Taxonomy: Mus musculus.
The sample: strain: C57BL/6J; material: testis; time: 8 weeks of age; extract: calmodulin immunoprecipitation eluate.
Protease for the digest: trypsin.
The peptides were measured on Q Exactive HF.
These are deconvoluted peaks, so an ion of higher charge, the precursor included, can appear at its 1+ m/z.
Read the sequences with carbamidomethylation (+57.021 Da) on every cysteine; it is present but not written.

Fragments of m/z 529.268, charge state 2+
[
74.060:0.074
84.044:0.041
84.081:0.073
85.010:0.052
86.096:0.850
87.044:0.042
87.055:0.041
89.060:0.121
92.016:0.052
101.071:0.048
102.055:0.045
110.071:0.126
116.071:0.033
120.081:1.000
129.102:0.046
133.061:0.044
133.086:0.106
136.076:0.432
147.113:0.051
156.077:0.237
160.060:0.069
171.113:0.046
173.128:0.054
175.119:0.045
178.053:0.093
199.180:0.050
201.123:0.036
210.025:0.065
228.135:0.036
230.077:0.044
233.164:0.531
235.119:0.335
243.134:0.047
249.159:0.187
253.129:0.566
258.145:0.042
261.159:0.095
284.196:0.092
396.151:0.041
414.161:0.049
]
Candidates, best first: unassigned